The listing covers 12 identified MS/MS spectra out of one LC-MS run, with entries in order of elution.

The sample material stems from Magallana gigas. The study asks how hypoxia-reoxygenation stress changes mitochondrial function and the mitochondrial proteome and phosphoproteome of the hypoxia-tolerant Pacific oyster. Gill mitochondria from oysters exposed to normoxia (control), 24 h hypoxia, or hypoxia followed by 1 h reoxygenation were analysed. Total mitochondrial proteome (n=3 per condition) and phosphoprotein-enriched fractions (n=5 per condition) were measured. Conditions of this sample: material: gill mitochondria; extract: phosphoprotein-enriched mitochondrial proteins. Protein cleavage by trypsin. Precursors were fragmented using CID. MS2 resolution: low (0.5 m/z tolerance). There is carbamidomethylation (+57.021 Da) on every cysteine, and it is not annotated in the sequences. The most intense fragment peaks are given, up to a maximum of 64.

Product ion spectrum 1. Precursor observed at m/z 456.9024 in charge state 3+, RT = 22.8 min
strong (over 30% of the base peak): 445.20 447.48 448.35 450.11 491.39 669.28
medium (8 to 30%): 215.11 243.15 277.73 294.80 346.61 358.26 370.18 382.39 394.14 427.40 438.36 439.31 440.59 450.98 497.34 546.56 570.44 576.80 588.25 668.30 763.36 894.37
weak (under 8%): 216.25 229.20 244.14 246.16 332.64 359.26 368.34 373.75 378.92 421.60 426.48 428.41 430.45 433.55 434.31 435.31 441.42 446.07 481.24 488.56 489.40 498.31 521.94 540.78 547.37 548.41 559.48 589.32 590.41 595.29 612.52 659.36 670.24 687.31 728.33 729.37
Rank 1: ESGNKPPAMVPNK 0.99
Bond coverage: 7 of 12
Annotation: 358.26 [y(3)] | 588.25 [y(5)] | 294.80 [y(5)^2+] | 659.36 [y(6)] | 378.92 [y(7)^2+] | 427.40 [y(8)^2+] | 491.39 [y(9)^2+] | 576.80 [y(11)^2+] | 243.15 [y(2)-H2O] | 439.31 [y(4)-H2O] | 570.44 [y(5)-H2O] | 595.29 [b(6)-H2O] | 346.61 [b(7)-H2O^2+] | 763.36 [b(8)-H2O] | 382.39 [b(8)-H2O^2+] | 894.37 [b(9)-H2O] | 497.34 [b(10)-H2O^2+] | 246.16 [a(3)] | 359.26 [y(3) M+1] | 589.32 [y(5) M+1]

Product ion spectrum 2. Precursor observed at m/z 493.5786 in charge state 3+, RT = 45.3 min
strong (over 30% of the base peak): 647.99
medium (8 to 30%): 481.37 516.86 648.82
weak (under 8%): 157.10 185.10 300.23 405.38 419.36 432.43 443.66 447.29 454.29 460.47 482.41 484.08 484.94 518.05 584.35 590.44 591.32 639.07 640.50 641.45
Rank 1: AIDFASEQENAKR 0.90
Bond coverage: 4 of 12
Annotation: 481.37 [y(8)^2+] | 516.86 [y(9)^2+] | 590.44 [y(10)^2+] | 647.99 [y(11)^2+] | 185.10 [b(2)]

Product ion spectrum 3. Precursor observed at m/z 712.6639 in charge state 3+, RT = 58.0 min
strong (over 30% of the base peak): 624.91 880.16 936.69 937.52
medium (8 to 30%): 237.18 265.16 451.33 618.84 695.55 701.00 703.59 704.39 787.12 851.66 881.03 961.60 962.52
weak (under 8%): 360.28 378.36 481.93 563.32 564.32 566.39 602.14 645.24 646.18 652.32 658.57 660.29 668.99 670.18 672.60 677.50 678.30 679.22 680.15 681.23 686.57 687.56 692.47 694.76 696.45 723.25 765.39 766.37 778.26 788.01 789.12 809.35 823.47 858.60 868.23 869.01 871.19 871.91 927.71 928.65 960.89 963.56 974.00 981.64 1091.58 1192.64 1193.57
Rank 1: TYLGEQEIAHTQSDSTAER 0.99
Bond coverage: 11 of 18
Annotation: 563.32 [y(5)] | 678.30 [y(6)] | 765.39 [y(7)] | 566.39 [y(10)^2+] | 658.57 [y(12)^2+] | 787.12 [y(14)^2+] | 851.66 [y(15)^2+] | 880.16 [y(16)^2+] | 936.69 [y(17)^2+] | 624.91 [y(17)^3+] | 265.16 [b(2)] | 692.47 [b(6)] | 686.57 [b(12)^2+] | 981.64 [b(18)^2+] | 660.29 [y(6)-H2O] | 618.84 [y(17)-H2O^3+] | 360.28 [b(3)-H2O] | 237.18 [a(2)] | 766.37 [y(7) M+1]

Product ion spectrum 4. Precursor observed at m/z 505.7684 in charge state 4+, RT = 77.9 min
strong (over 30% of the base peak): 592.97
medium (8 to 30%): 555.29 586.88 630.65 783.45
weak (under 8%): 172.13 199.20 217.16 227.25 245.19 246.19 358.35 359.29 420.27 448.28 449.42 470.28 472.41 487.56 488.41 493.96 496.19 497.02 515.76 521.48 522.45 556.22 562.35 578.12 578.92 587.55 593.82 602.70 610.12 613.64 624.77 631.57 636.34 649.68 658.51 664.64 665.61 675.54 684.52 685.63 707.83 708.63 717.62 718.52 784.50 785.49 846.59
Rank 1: MLLTQHAALFGNISNHPR 0.95
Bond coverage: 3 of 17
Annotation: 610.12 [y(5)] | 630.65 [y(17)^3+] | 245.19 [b(2)] | 217.16 [a(2)]

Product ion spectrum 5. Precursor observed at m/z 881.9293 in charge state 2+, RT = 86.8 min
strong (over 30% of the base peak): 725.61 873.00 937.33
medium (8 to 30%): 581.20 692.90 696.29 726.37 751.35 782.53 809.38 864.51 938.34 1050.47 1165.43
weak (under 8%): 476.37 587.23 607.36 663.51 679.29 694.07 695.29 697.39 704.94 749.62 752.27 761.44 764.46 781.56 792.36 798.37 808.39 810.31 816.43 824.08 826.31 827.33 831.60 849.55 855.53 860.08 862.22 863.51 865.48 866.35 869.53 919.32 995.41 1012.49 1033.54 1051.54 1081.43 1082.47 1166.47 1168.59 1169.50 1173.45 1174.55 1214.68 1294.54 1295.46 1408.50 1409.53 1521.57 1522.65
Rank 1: QLLNEDIGEGSMTVEK 0.99
Bond coverage: 8 of 15
Annotation: 607.36 [y(5)] | 751.35 [y(7)] | 937.33 [y(9)] | 1050.47 [y(10)] | 1165.43 [y(11)] | 1294.54 [y(12)] | 1408.50 [y(13)] | 1521.57 [y(14)] | 826.31 [b(7)] | 1012.49 [b(9)] | 862.22 [y(8)-H2O] | 919.32 [y(9)-H2O] | 581.20 [b(5)-NH3] | 695.29 [b(6)-H2O] | 696.29 [b(6)-NH3] | 808.39 [b(7)-H2O] | 809.38 [b(7)-NH3] | 995.41 [b(9)-NH3] | 798.37 [a(7)] | 873.00 [precursor-H2O^2+] | 697.39 [b(6)-NH3 M+1] | 752.27 [y(7) M+1] | 810.31 [b(7)-NH3 M+1] | 827.33 [b(7) M+1] | 938.34 [y(9) M+1] | 1166.47 [y(11) M+1] | 1295.46 [y(12) M+1] | 1409.53 [y(13) M+1] | 1522.65 [y(14) M+1]

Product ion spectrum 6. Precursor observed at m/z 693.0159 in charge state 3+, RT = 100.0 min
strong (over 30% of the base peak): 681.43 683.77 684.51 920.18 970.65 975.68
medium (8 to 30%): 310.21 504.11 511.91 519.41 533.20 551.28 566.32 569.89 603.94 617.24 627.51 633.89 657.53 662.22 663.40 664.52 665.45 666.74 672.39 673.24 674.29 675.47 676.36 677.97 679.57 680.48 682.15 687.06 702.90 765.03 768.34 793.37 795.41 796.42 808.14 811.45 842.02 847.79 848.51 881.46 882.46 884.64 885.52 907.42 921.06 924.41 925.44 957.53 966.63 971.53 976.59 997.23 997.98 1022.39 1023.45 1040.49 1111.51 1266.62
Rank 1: HTAIQFLNDLENDQKYK 0.99
Bond coverage: 9 of 16
Annotation: 566.32 [y(4)] | 681.43 [y(5)] | 795.41 [y(6)] | 924.41 [y(7)] | 519.41 [y(8)^2+] | 1266.62 [y(10)] | 633.89 [y(10)^2+] | 920.18 [y(15)^2+] | 970.65 [y(16)^2+] | 551.28 [b(5)] | 811.45 [b(7)] | 1040.49 [b(9)] | 533.20 [b(5)-H2O] | 793.37 [b(7)-H2O] | 310.21 [y(2) or b(3)] | 884.64 [y(14)^2+ or b(15)^2+] | 907.42 [y(7)-NH3 or b(8)-H2O] | 796.42 [y(6) M+1]

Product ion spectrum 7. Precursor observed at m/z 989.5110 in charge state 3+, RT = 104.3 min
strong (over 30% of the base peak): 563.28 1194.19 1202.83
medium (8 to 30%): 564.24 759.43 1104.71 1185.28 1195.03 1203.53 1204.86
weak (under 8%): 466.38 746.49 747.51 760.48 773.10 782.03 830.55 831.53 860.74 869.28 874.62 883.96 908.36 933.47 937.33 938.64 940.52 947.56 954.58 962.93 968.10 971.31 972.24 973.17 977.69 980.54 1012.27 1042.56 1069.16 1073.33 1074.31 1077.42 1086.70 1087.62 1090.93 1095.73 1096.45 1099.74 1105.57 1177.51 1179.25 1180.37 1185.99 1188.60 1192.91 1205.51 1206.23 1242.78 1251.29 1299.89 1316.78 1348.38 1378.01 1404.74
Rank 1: STVINHPPPVNFFISNEENAPVPPPPR 0.90
Bond coverage: 8 of 26
Annotation: 466.38 [y(4)] | 563.28 [y(5)] | 759.43 [y(7)] | 830.55 [y(8)] | 1316.78 [y(12)] | 1042.56 [b(10)] | 947.56 [b(17)^2+] | 1069.16 [b(19)^2+] | 1104.71 [b(20)^2+] | 1251.29 [b(23)^2+] | 1348.38 [b(25)^2+] | 1202.83 [b(22)^2+ or y(11)] | 564.24 [y(5) M+1] | 760.48 [y(7) M+1] | 831.53 [y(8) M+1]

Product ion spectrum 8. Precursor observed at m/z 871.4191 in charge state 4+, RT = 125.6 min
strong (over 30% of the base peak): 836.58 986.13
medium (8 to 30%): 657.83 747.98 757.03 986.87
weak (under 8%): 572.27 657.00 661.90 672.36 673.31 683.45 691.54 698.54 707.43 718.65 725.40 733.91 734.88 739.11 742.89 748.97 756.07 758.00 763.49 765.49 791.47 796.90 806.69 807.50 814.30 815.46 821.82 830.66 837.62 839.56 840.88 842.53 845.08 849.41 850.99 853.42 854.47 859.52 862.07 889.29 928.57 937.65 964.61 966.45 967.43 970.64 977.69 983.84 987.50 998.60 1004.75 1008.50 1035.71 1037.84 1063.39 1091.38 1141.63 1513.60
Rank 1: FFKDWLESMGATVPPPNEPEEPKEPQPEEK 0.90
Bond coverage: 3 of 29
Annotation: 986.13 [y(17)^2+] | 657.83 [y(17)^3+] | 1035.71 [y(18)^2+] | 657.00 [b(11)^2+] | 757.03 [b(13)^2+] | 747.98 [b(13)-H2O^2+ or y(20)^3+]

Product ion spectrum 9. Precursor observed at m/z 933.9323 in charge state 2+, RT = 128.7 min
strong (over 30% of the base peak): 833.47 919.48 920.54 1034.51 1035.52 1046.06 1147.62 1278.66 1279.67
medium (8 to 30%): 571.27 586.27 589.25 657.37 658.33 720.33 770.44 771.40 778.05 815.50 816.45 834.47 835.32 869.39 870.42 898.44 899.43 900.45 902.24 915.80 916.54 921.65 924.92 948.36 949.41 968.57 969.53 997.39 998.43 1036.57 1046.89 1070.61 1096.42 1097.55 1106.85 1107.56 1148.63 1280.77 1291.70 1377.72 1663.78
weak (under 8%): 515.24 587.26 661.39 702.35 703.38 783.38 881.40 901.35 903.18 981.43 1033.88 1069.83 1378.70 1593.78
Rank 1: GDADMVMLDPGDVYLAGK 0.90
Bond coverage: 6 of 17
Annotation: 919.48 [y(9)] | 1034.51 [y(10)] | 1147.62 [y(11)] | 1278.66 [y(12)] | 1377.72 [y(13)] | 589.25 [b(6)] | 720.33 [b(7)] | 833.47 [b(8)] | 948.36 [b(9)] | 1663.78 [b(16)] | 571.27 [b(6)-H2O] | 702.35 [b(7)-H2O] | 815.50 [b(8)-H2O] | 924.92 [precursor-H2O^2+] | 834.47 [b(8) M+1] | 920.54 [y(9) M+1] | 1035.52 [y(10) M+1] | 1148.63 [y(11) M+1] | 1279.67 [y(12) M+1] | 1378.70 [y(13) M+1]

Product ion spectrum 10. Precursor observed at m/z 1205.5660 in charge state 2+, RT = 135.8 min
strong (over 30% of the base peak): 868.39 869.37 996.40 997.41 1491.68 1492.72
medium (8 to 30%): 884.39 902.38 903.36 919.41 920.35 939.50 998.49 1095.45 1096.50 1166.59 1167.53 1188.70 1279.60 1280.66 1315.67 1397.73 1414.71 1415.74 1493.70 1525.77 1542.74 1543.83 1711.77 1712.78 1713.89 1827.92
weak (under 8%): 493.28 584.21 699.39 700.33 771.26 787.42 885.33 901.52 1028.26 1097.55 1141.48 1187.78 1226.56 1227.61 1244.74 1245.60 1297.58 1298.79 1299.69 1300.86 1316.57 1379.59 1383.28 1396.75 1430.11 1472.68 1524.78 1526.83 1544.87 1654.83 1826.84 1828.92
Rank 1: AGDLNLDGYPDLAVGAPYDNFGR 0.99
Bond coverage: 13 of 22
Organism: Magallana gigas
Annotation: 493.28 [y(4)] | 771.26 [y(6)] | 868.39 [y(7)] | 939.50 [y(8)] | 996.40 [y(9)] | 1095.45 [y(10)] | 1166.59 [y(11)] | 1279.60 [y(12)] | 1491.68 [y(14)] | 1654.83 [y(15)] | 1711.77 [y(16)] | 1826.84 [y(17)] | 1141.48 [y(21)^2+] | 584.21 [b(6)] | 699.39 [b(7)] | 919.41 [b(9)] | 1244.74 [b(12)] | 1315.67 [b(13)] | 1414.71 [b(14)] | 1542.74 [b(16)] | 901.52 [b(9)-H2O] | 902.38 [b(9)-NH3] | 1226.56 [b(12)-H2O] | 1297.58 [b(13)-H2O] | 1396.75 [b(14)-H2O] | 1397.73 [b(14)-NH3] | 1524.78 [b(16)-H2O] | 1525.77 [b(16)-NH3] | 869.37 [y(7) M+1] | 903.36 [b(9)-NH3 M+1] | 920.35 [b(9) M+1] | 997.41 [y(9) M+1] | 1096.50 [y(10) M+1] | 1167.53 [y(11) M+1] | 1245.60 [b(12) M+1] | 1316.57 [b(13) M+1] | 1415.74 [b(14) M+1] | 1492.72 [y(14) M+1] | 1526.83 [b(16)-NH3 M+1] | 1543.83 [b(16) M+1] | 1712.78 [y(16) M+1] | 1827.92 [y(17) M+1]

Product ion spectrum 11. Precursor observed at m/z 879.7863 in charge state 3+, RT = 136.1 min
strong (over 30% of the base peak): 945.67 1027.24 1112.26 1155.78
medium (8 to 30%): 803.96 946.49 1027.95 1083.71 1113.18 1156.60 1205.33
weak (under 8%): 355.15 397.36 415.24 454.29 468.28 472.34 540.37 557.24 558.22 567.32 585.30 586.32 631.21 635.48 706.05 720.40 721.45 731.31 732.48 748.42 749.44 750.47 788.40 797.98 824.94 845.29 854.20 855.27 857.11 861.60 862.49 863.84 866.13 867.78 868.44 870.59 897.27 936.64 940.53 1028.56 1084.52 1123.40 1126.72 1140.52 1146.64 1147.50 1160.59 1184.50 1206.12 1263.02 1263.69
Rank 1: LDVSGIYPPIATPFNKDESIAFDK 0.90
Bond coverage: 7 of 23
Organism: Magallana gigas
Annotation: 945.67 [y(17)^2+] | 1027.24 [y(18)^2+] | 1083.71 [y(19)^2+] | 1112.26 [y(20)^2+] | 1155.78 [y(21)^2+] | 1205.33 [y(22)^2+] | 803.96 [y(22)^3+] | 585.30 [b(6)] | 748.42 [b(7)] | 845.29 [b(8)] | 567.32 [b(6)-H2O] | 586.32 [b(6) M+1] | 749.44 [b(7) M+1]

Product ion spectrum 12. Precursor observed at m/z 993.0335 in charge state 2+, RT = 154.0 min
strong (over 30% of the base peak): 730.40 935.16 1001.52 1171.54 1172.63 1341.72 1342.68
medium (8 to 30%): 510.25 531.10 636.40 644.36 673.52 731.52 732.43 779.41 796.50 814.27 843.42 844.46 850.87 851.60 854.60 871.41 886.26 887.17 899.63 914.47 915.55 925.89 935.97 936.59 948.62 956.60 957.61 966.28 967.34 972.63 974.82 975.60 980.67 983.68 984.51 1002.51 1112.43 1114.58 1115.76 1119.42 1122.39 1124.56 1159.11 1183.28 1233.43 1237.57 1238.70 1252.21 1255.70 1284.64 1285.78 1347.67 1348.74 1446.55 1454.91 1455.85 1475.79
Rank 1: ITSNDIGLGISALGYYLSK 0.99
Bond coverage: 11 of 18
Annotation: 510.25 [y(4)] | 730.40 [y(6)] | 843.42 [y(7)] | 914.47 [y(8)] | 1001.52 [y(9)] | 1114.58 [y(10)] | 1171.54 [y(11)] | 1284.64 [y(12)] | 1341.72 [y(13)] | 1454.91 [y(14)] | 936.59 [y(18)^2+] | 531.10 [b(5)] | 644.36 [b(6)] | 814.27 [b(8)] | 871.41 [b(9)] | 1255.70 [b(13)] | 1475.79 [b(15)] | 1124.56 [b(12)-H2O] | 1237.57 [b(13)-H2O] | 731.52 [y(6) M+1] | 844.46 [y(7) M+1] | 915.55 [y(8) M+1] | 1002.51 [y(9) M+1] | 1115.76 [y(10) M+1] | 1172.63 [y(11) M+1] | 1238.70 [b(13)-H2O M+1] | 1285.78 [y(12) M+1] | 1342.68 [y(13) M+1] | 1455.85 [y(14) M+1]